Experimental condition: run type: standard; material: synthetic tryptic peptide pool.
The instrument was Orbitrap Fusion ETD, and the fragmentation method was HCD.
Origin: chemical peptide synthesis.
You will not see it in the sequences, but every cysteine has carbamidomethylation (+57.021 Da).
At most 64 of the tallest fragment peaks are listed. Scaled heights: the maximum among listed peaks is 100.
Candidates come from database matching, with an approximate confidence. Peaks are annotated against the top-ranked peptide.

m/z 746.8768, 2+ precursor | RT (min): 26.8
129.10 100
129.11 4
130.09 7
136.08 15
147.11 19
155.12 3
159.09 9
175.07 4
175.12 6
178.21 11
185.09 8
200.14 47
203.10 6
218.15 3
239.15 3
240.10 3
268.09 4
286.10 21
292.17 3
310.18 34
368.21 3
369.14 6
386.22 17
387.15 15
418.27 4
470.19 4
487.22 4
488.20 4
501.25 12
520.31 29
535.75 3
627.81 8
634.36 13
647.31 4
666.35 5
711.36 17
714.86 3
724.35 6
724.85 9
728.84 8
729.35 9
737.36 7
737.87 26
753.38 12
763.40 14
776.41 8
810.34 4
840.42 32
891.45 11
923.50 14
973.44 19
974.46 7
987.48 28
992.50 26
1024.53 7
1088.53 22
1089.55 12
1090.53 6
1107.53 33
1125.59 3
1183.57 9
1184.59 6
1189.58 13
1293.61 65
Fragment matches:
147.11 y1
310.18 y2
520.31 y4
634.36 y5
763.40 y6
891.45 y7
992.50 y8
1107.53 y9
1293.61 y10
647.31 y10^2
711.36 y11^2
200.14 b2
386.22 b3
501.25 b4
973.44 b8
487.22 b8^2
535.75 b9^2
1183.57 b10
129.10 y1-18
130.09 y1-17
292.17 y2-18
368.21 b3-18
737.87 p-18^2
136.08 Imm-Y
159.09 Imm-W
1184.59 b10 M+1
Best candidate: AKWDTQENPIYK - confident
Elemental formula: C68H101N17O21
Precursor mass error: +2.2 ppm
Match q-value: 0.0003